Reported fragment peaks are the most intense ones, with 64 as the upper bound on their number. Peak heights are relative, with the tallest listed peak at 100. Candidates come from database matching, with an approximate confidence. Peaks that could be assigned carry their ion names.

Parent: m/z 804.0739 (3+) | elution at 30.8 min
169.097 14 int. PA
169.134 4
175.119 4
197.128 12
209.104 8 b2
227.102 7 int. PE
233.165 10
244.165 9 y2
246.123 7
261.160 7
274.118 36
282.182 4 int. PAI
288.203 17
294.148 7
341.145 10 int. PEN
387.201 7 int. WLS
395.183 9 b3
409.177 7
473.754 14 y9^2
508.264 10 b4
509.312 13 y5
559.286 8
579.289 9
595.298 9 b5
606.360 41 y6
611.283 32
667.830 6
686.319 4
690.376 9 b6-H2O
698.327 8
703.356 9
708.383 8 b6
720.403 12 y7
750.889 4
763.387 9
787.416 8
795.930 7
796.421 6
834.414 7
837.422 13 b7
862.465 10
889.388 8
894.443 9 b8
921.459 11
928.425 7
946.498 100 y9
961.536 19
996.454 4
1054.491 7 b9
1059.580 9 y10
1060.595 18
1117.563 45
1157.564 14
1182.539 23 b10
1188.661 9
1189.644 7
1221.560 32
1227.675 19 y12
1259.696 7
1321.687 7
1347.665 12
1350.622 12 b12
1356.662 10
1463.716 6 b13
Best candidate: AHWLSIEGC(cam)QPAIPENPPPAPK at M+1
How sure: very likely, 90%
Theoretical neutral mass: 2408.1947 Da
Intensity explained: 46%
Cleavages seen: 15 of 21
Protein: Transcription initiation factor TFIID subunit 6 (TAF6, P49848)
Position in protein: 133-154
Neutral mass: 2409.200 Da (M+1 peak)
Residues the ladder does not order: A1-H2, P11-A12, P14-E15, P18-A20, P21-K22

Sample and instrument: organism=Homo sapiens. Sample conditions: run type: fraction series; strain: Hep3B; material: cells; health: hepatocellular carcinoma; method: Q Exactive, data-dependent LC-MS/MS; fraction: fraction 8. How were the ions fragmented? By HCD.